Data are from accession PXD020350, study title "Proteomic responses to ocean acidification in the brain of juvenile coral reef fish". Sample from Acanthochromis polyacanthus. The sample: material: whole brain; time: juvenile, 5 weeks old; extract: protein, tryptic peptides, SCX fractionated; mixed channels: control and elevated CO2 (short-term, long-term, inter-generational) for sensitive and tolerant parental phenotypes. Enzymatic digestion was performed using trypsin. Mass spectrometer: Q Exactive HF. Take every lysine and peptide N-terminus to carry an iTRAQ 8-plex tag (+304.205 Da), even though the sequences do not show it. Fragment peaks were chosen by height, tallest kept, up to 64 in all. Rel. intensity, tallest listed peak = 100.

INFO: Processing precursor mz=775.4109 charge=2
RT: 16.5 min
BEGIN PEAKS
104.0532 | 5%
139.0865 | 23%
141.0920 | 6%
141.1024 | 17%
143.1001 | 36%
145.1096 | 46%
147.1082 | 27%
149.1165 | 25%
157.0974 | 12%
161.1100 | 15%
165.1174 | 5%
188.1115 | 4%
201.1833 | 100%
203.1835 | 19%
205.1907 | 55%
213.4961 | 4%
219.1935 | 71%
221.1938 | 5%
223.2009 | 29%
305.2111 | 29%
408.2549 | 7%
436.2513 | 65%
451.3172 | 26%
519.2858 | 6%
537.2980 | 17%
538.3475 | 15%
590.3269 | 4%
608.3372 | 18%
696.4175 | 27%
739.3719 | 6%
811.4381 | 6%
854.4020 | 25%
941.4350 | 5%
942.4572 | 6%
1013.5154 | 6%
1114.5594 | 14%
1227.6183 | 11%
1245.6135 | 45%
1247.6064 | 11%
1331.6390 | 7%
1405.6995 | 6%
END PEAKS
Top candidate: MTAMDSASK
Match confidence: very strong
Error: -1.9 ppm
Bonds covered: 8 of 8
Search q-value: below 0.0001
Observed mass: 1548.807 Da
Order not shown by the fragments: none
Identified fragments:
BEGIN PEAKS
104.0532 | 5% imm(M)
139.0865 | 23% unassigned
141.0920 | 6% unassigned
141.1024 | 17% unassigned
143.1001 | 36% unassigned
145.1096 | 46% unassigned
147.1082 | 27% unassigned
149.1165 | 25% unassigned
157.0974 | 12% unassigned
161.1100 | 15% unassigned
165.1174 | 5% unassigned
188.1115 | 4% unassigned
201.1833 | 100% unassigned
203.1835 | 19% unassigned
205.1907 | 55% unassigned
213.4961 | 4% unassigned
219.1935 | 71% unassigned
221.1938 | 5% unassigned
223.2009 | 29% unassigned
305.2111 | 29% cleaved tag
408.2549 | 7% a1
436.2513 | 65% b1
451.3172 | 26% y1
519.2858 | 6% b2-H2O
537.2980 | 17% b2
538.3475 | 15% y2
590.3269 | 4% b3-H2O
608.3372 | 18% b3
696.4175 | 27% y4
739.3719 | 6% b4
811.4381 | 6% y5
854.4020 | 25% b5
941.4350 | 5% b6
942.4572 | 6% unassigned
1013.5154 | 6% y7
1114.5594 | 14% y8
1227.6183 | 11% unassigned
1245.6135 | 45% unassigned
1247.6064 | 11% unassigned
1331.6390 | 7% unassigned
1405.6995 | 6% unassigned
END PEAKS